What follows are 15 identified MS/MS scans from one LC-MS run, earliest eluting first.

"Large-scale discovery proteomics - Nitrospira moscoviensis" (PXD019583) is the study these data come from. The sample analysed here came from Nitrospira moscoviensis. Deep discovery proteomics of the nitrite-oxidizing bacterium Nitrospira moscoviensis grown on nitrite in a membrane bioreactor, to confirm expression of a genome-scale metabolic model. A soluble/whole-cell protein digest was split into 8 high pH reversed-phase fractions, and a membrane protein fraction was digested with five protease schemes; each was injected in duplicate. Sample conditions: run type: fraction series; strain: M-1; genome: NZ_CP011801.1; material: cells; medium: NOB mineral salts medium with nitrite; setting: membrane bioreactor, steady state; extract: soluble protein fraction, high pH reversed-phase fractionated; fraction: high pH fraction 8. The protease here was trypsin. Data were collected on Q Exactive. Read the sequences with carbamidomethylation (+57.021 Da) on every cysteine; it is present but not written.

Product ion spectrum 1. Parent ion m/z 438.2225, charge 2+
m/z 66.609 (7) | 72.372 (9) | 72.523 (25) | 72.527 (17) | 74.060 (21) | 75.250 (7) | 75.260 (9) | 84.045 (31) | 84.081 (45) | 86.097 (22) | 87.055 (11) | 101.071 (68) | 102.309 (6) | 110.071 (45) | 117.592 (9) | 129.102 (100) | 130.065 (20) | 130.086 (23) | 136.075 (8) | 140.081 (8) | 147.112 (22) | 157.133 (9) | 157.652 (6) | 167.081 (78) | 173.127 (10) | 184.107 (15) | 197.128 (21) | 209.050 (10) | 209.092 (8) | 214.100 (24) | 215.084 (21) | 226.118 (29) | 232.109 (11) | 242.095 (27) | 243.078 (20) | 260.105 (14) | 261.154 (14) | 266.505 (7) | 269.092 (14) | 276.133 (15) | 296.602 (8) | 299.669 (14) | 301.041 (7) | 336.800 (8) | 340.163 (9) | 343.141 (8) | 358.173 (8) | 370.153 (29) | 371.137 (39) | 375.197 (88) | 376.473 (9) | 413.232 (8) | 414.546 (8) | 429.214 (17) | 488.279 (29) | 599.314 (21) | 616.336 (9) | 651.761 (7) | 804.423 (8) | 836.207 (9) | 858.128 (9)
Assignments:
mz,ion
147.112,y1 +K
261.154,y2 +N
375.197,y4 +GG
488.279,y5 +I
616.336,y6 +Q
260.105,b2 +QM
129.102,y1-H2O
130.086,y1-NH3
358.173,y4-NH3
599.314,y6-NH3
242.095,b2-H2O
243.078,b2-NH3
370.153,b3-H2O
371.137,b3-NH3
101.071,a1
232.109,a2
429.214,precursor-H2O 2+
84.045,imm. Q-NH3
84.081,imm. K-NH3
86.097,imm. L/I
87.055,imm. N
Assignment: QMQIGGNK
Probability: 99%
Molecular formula: C35H62N12O12S
Monoisotopic mass: 874.4331 Da
Cleavages seen: 5 of 7
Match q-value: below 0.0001
Order not shown by the fragments: Q1-M2

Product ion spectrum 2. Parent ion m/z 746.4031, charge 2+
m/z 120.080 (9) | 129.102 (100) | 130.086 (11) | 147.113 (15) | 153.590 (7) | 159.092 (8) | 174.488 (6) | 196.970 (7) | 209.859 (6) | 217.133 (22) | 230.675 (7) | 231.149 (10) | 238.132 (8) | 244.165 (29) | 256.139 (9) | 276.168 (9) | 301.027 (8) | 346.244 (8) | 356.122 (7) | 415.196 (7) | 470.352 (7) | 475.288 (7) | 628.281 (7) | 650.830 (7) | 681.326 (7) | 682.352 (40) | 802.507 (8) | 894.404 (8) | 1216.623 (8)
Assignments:
mz,ion
147.113,y1 +K
346.244,y3 +AK
475.288,y4 +E
1216.623,y10
682.352,y11 2+ +F
276.168,b2 +KF
129.102,y1-H2O
130.086,y1-NH3
120.080,imm. F
Assignment: KFLEEQIEEAKK
Probability: 90%
Molecular formula: C67H110N16O22
Monoisotopic mass: 1490.7981 Da
Cleavages seen: 5 of 11
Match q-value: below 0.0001
Order not shown by the fragments: L3-E8, A10-K11

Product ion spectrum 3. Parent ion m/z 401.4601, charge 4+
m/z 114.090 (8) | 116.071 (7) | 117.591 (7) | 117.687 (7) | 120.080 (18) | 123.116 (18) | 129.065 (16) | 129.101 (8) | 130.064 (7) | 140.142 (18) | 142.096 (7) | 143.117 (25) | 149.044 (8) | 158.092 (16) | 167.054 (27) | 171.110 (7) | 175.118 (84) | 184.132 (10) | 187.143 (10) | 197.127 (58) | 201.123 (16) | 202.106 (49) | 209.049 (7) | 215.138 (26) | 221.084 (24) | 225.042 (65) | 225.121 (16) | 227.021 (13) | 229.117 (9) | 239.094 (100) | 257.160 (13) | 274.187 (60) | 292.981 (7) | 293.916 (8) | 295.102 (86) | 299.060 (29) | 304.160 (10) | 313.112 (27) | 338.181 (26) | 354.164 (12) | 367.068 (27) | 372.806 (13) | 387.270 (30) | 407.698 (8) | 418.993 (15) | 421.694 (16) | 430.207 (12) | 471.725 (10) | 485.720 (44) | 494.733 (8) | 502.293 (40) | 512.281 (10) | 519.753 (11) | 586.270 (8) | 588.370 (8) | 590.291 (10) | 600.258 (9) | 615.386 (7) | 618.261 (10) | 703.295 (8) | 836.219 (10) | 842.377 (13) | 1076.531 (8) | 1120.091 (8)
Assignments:
mz,ion
175.118,y1 +R
274.187,y2 +V
387.270,y3 +I
502.293,y4 +D
615.386,y5 +I
494.733,b8 2+
158.092,y1-NH3
257.160,y2-NH3
225.121,b2-H2O
354.164,b3-H2O
590.291,b5-H2O
842.377,b7-H2O
421.694,b7-H2O 2+
485.720,b8-H2O 2+
215.138,a2
Assignment: EIEVHHDQIDIVR
Probability: 90%
Molecular formula: C69H111N21O23
Monoisotopic mass: 1601.8162 Da
Cleavages seen: 5 of 12
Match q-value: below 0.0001
Order not shown by the fragments: E1-Q8

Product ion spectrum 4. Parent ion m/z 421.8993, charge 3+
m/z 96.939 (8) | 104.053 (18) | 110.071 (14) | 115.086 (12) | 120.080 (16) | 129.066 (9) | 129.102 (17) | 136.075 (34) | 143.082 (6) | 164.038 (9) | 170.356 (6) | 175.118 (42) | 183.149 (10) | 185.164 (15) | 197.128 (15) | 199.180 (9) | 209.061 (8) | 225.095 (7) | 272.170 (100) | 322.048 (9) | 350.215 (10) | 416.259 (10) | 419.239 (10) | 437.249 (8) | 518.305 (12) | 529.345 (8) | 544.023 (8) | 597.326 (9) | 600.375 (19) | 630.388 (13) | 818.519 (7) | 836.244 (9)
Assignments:
mz,ion
175.118,y1 +R
272.170,y2 +P
597.326,y5 +PID
350.215,b3 +VLH
437.249,b4 +S
419.239,b4-H2O
518.305,b5-H2O
185.164,a2
225.095,int(HS)
104.053,imm. M
110.071,imm. H
Assignment: VLHSVMPIDPR
Probability: 99%
Molecular formula: C56H94N16O15S
Monoisotopic mass: 1262.6805 Da
Cleavages seen: 5 of 10
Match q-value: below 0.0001
Order not shown by the fragments: V1-H3, V5-M6, P7-D9

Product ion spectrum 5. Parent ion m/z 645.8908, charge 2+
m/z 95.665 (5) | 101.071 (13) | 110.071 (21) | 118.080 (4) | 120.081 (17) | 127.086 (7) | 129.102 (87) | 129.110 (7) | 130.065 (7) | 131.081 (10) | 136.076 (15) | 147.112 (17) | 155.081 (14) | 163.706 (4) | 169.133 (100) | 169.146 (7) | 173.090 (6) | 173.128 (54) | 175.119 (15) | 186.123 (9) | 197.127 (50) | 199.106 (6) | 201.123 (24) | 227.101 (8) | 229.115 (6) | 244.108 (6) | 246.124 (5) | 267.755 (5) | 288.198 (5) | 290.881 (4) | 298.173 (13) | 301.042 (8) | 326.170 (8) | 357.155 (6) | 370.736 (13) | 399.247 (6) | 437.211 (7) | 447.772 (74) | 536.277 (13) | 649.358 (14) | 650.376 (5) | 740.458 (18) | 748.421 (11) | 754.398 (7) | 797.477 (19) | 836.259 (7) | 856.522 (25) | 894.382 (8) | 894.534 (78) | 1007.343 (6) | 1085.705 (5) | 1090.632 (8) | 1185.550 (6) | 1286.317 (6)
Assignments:
mz,ion
147.112,y1 +K
740.458,y7
370.736,y7 2+
797.477,y8 +G
399.247,y8 2+
894.534,y9 +P
447.772,y9 2+
201.123,b2 +TV
298.173,b3 +P
129.102,y1-H2O
173.128,a2
437.211,int(PGPGQ)
536.277,int(PGPGQV)
101.071,imm. Q
Assignment: TVPVPGPGQVLVK
Probability: 99%
Molecular formula: C60H103N15O16
Monoisotopic mass: 1289.7707 Da
Cleavages seen: 6 of 12
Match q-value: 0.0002
Order not shown by the fragments: T1-V2, P7-V12

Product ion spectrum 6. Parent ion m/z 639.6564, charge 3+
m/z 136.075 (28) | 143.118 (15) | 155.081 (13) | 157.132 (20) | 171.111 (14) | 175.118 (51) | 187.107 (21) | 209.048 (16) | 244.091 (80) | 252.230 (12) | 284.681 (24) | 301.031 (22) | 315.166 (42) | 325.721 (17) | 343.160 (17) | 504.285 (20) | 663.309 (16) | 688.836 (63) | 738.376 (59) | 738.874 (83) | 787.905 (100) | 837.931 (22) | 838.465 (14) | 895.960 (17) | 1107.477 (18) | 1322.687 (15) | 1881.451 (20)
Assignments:
mz,ion
175.118,y1 +R
1107.477,y11
688.836,y13 2+ +IR
738.376,y14 2+ +V
787.905,y15 2+ +V
244.091,b3 +AGD
343.160,b4 +V
315.166,a4
155.081,int(GP)
136.075,imm. Y
738.874,y14 2+ iso1
Assignment: AGDVVVIRYEGPSGGPGMR
Probability: 90%
Molecular formula: C82H133N25O26S
Monoisotopic mass: 1915.9574 Da
Cleavages seen: 6 of 18
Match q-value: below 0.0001
Order not shown by the fragments: A1-D3, I7-R8, Y9-M18

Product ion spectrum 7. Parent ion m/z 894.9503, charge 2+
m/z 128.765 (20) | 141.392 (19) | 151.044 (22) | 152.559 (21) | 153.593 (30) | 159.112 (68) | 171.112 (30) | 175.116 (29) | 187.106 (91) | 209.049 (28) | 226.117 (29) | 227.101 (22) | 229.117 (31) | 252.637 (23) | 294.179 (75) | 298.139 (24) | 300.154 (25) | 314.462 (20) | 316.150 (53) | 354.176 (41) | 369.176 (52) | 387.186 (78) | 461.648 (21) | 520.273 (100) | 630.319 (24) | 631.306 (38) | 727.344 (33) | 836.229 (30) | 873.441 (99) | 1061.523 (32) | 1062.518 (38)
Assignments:
mz,ion
294.179,y2 +FK
520.273,y4 +PE
873.441,y7 +PQQ
1061.523,y9 +ST
187.106,b2 +SV
316.150,b3 +E
387.186,b4 +A
630.319,y5-H2O
631.306,y5-NH3
298.139,b3-H2O
369.176,b4-H2O
159.112,a2
171.112,int(AV)
226.117,int(PQ)
227.101,int(PE)
229.117,int(VE)
300.154,int(VEA)
354.176,int(PQQ)
1062.518,y9 iso1
Assignment: SVEAVELSTPQQPEFK
Probability: 90%
Molecular formula: C79H125N19O28
Monoisotopic mass: 1787.8941 Da
Cleavages seen: 7 of 15
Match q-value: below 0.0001
Order not shown by the fragments: S1-V2, V5-L7, S8-T9, P10-Q12, P13-E14, F15-K16

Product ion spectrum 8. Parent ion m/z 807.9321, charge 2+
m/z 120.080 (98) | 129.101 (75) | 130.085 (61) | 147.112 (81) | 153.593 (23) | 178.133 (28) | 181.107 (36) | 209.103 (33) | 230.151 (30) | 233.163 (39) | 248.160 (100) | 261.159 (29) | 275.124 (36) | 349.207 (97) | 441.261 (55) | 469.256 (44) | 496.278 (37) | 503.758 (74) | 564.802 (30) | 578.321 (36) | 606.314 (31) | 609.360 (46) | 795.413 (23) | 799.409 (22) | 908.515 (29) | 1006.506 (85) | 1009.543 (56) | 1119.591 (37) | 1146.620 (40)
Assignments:
mz,ion
147.112,y1 +K
248.160,y2 +T
349.207,y3 +T
496.278,y4 +F
609.360,y5 +L
795.413,y7 +AD
908.515,y8 +I
1009.543,y9 +T
1146.620,y10 +H
261.159,b2 +IF
469.256,b4 +AH
606.314,b5 +H
1006.506,b9
503.758,b9 2+
1119.591,b10 +L
129.101,y1-H2O
130.085,y1-NH3
230.151,y2-H2O
564.802,y10-H2O 2+
233.163,a2
441.261,a4
578.321,a5
799.409,precursor-NH3 2+
181.107,int(AH-CO)
209.103,int(AH)
275.124,int(HH)
120.080,imm. F
Assignment: IFAHHTIADLFTTK
Probability: 99%
Molecular formula: C76H115N19O20
Monoisotopic mass: 1613.8566 Da
Cleavages seen: 10 of 13
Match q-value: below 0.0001
Order not shown by the fragments: I1-F2, A3-H4, A8-D9

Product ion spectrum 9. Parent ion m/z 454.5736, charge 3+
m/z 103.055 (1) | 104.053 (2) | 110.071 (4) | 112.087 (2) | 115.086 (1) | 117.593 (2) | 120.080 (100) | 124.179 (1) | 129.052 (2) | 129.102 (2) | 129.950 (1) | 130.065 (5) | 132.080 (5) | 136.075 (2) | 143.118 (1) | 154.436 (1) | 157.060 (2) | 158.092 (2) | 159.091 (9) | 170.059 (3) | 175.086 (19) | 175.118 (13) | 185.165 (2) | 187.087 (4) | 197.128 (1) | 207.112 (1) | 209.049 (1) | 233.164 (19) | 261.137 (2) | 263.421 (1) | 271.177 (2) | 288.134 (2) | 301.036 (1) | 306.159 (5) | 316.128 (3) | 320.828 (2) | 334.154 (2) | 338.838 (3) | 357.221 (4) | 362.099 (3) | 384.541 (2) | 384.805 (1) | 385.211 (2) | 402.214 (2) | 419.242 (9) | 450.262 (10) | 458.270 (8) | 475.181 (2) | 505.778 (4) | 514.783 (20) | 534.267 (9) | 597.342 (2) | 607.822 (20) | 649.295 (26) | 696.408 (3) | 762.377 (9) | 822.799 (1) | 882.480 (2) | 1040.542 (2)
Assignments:
mz,ion
175.118,y1 +R
458.270,y4 +PVS
357.221,y6 2+ +VR
450.262,y7 2+ +W
514.783,y8 2+ +E
607.822,y9 2+ +W
334.154,b2 +FW
158.092,y1-NH3
597.342,y5-NH3
696.408,y6-NH3
505.778,y8-H2O 2+
306.159,a2
197.128,int(PV)
288.134,int(WE-CO)
316.128,int(WE)
112.087,imm. R-NH3
120.080,imm. F
159.091,imm. W
Assignment: FWEWVRPVSR
Probability: 99%
Molecular formula: C66H92N18O14
Monoisotopic mass: 1360.7040 Da
Cleavages seen: 6 of 9
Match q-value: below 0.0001
Order not shown by the fragments: V5-R6, P7-S9
Looks chimeric with: FLDDMLR [z=2] - y3 419.242, y4 534.267, y5 649.295, y6 762.377

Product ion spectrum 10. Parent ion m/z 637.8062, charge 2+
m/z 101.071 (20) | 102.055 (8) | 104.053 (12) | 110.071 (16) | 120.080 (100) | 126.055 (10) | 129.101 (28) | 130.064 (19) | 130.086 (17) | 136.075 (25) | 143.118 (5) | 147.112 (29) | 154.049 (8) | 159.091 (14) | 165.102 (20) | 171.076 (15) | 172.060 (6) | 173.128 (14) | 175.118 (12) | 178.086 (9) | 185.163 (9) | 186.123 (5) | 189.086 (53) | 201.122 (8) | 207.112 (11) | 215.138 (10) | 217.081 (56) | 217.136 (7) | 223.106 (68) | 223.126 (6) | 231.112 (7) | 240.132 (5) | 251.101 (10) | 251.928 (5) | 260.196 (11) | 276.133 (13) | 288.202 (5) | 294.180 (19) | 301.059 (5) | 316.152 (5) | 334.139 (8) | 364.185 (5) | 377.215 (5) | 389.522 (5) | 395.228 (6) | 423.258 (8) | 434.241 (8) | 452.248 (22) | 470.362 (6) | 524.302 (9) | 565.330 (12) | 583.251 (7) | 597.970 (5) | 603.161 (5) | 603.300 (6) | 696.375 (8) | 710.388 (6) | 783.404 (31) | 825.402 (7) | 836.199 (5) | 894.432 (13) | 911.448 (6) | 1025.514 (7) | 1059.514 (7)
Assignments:
mz,ion
147.112,y1 +K
294.180,y2 +F
395.228,y3 +T
452.248,y4 +G
565.330,y5 +L
696.375,y6 +M
783.404,y7 +S
217.081,b2 +SE
129.101,y1-H2O
130.086,y1-NH3
377.215,y3-H2O
434.241,y4-H2O
894.432,y8-NH3
189.086,a2
276.133,int(FQ)
101.071,imm. Q
102.055,imm. E
104.053,imm. M
120.080,imm. F
Assignment: SEFQSMLGTFK
Probability: 99%
Molecular formula: C57H87N13O18S
Monoisotopic mass: 1273.6013 Da
Cleavages seen: 8 of 10
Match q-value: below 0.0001
Order not shown by the fragments: S1-E2, F3-Q4

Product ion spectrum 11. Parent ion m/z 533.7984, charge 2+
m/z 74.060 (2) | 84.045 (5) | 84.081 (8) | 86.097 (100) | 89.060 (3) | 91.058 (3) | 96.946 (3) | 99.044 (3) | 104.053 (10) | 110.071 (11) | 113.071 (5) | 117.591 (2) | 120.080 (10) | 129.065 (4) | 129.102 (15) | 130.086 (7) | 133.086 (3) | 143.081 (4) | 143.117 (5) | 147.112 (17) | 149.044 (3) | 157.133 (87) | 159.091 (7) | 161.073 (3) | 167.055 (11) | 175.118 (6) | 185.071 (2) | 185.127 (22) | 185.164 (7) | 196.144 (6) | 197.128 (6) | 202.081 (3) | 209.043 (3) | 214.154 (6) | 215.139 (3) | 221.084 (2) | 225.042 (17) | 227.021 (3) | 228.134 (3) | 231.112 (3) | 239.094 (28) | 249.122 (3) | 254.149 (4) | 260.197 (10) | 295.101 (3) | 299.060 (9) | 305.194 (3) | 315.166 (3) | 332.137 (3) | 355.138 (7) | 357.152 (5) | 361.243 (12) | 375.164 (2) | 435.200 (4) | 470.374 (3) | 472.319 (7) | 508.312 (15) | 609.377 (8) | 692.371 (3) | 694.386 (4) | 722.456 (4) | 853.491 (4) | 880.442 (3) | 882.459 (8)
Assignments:
mz,ion
147.112,y1 +K
260.197,y2 +L
361.243,y3 +T
508.312,y4 +F
694.386,y5 +W
882.459,y7 +ST
185.127,b2 +AL
129.102,y1-H2O
130.086,y1-NH3
254.149,b3-H2O
157.133,a2
197.128,int(TL-H2O)
215.139,int(TL)
231.112,int(FT-H2O)
249.122,int(FT)
357.152,int(STW-H2O)
375.164,int(STW)
435.200,int(TWF)
74.060,imm. T
84.081,imm. K-NH3
86.097,imm. L/I
120.080,imm. F
159.091,imm. W
Assignment: ALSTWFTLK
Probability: 99%
Molecular formula: C52H79N11O13
Monoisotopic mass: 1065.5859 Da
Cleavages seen: 6 of 8
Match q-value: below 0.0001
Order not shown by the fragments: A1-L2, S3-T4

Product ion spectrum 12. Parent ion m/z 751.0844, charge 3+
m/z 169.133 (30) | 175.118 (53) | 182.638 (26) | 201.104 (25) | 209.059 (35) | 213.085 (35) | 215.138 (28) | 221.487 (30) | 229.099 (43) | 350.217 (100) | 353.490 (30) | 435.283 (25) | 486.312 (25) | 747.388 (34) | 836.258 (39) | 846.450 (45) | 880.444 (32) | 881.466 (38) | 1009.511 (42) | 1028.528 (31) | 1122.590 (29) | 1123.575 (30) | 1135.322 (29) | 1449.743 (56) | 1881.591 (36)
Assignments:
mz,ion
175.118,y1 +R
747.388,y6
846.450,y7 +V
1009.511,y8 +Y
1122.590,y9 +L
1449.743,y12 +PMV
350.217,b3 +VLH
215.138,b4-H2O 2+
201.104,int(PM-CO)
229.099,int(PM)
Assignment: VLHPVAGKPMVLYVVELACR
Probability: 90%
Molecular formula: C103H171N27O25S2
Monoisotopic mass: 2250.2381 Da
Cleavages seen: 7 of 19
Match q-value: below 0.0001
Order not shown by the fragments: V1-H3, P4-K8, P9-V11, V15-C19

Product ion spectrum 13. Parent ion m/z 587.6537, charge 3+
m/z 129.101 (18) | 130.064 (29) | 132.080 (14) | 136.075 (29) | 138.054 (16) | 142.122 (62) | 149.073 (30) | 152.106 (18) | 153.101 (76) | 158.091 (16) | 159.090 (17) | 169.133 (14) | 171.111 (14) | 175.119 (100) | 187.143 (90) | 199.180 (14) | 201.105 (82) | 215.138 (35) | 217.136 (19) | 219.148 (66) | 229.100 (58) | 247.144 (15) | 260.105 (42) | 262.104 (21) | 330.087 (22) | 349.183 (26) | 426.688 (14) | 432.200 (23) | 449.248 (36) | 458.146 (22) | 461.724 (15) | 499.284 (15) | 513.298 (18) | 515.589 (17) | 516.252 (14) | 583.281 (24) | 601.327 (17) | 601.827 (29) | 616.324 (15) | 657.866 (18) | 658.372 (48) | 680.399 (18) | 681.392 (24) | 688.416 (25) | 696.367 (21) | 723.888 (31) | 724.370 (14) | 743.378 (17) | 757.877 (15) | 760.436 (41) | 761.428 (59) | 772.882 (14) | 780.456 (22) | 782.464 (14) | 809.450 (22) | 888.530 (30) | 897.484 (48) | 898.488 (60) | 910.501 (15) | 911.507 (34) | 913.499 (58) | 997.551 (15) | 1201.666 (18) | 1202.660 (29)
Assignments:
mz,ion
175.119,y1 +R
688.416,y5
888.530,y7 +SL
513.298,y8 2+ +H
247.144,b2 +FV
158.091,y1-NH3
219.148,a2
159.090,imm. W
Assignment: FVAM(ox)SALHSLWILTR
Probability: 90%
Molecular formula: C82H129N21O20S
Monoisotopic mass: 1759.9443 Da
Cleavages seen: 5 of 14
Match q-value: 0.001
Order not shown by the fragments: F1-V2, A3-L7, S9-L10, W11-T14

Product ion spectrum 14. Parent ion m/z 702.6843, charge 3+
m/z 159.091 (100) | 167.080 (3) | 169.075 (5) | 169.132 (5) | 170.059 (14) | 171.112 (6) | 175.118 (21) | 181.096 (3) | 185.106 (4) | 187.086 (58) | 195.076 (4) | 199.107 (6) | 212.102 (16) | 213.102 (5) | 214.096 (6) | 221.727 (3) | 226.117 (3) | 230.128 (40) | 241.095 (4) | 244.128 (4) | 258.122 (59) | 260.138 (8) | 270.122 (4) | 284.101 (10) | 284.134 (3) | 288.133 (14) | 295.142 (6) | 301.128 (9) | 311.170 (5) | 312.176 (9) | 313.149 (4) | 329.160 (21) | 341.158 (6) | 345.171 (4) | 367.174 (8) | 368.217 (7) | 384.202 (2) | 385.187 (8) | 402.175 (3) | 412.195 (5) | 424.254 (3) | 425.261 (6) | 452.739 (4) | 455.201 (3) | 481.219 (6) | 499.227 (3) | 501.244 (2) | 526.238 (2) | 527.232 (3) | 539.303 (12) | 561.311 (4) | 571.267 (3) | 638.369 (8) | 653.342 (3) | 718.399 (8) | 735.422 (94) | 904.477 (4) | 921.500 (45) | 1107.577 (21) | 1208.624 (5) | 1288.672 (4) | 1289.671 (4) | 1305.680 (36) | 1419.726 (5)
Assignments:
mz,ion
175.118,y1 +R
312.176,y2 +H
425.261,y3 +I
539.303,y4 +N
638.369,y5 +V
735.422,y6 +P
368.217,y6 2+
921.500,y7 +W
1107.577,y8 +W
1208.624,y9 +T
1305.680,y10 +P
653.342,y10 2+
1419.726,y11 +N
258.122,b2 +AW
329.160,b3 +A
501.244,b5 +AT
718.399,y6-NH3
904.477,y7-NH3
452.739,y7-NH3 2+
230.128,a2
171.112,int(PT-CO)
181.096,int(PT-H2O)
199.107,int(PT)
212.102,int(NP)
226.117,int(AAT-H2O)
244.128,int(AAT)
260.138,int(TW-CO)
270.122,int(TW-H2O)
288.133,int(TW)
301.128,int(WN)
311.170,int(PVN)
313.149,int(NPT)
367.174,int(PTW-H2O)
385.187,int(PTW)
402.175,int(TWN)
424.254,int(PVNI)
499.227,int(TWNP)
561.311,int(PVNIH)
571.267,int(PTWW)
159.091,imm. W
Assignment: AWAATWNPTWWPVNIHR
Probability: 95%
Molecular formula: C102H136N28O22
Monoisotopic mass: 2105.0384 Da
Cleavages seen: 14 of 16
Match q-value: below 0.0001
Order not shown by the fragments: A1-W2, A4-T5

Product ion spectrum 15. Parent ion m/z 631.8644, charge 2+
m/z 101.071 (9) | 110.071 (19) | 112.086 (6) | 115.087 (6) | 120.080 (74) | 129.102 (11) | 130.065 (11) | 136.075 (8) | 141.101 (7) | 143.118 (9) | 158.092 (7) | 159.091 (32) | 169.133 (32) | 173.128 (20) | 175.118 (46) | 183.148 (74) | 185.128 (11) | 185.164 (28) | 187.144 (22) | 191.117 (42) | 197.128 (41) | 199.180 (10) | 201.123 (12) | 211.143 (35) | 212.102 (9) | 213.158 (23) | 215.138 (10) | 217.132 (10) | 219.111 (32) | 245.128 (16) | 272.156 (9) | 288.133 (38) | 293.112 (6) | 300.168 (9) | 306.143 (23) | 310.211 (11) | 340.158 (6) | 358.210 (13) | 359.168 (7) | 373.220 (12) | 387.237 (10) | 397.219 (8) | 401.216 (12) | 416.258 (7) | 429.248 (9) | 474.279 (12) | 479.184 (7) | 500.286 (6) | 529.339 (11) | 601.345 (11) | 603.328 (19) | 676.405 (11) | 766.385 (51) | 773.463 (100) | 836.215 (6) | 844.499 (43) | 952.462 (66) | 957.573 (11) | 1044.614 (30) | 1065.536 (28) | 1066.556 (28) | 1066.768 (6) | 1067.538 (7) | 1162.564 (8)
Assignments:
mz,ion
175.118,y1 +R
416.258,y4 +ALG
529.339,y5 +L
676.405,y6 +F
773.463,y7 +P
387.237,y7 2+
844.499,y8 +A
957.573,y9 +I
1044.614,y10 +S
219.111,b2 +AF
306.143,b3 +S
158.092,y1-NH3
288.133,b3-H2O
401.216,b4-H2O
191.117,a2
358.210,int(PFL)
429.248,int(IAPF)
112.086,imm. R-NH3
120.080,imm. F
Assignment: AFSIAPFLALGR
Probability: 99%
Molecular formula: C61H95N15O14
Monoisotopic mass: 1261.7183 Da
Cleavages seen: 8 of 11
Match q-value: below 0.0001
Order not shown by the fragments: A1-F2, A9-G11
Looks chimeric with: VPLWYELWR [z=2] - b2 197.128, b3 310.211, y3 474.279, y5 766.385, y6 952.462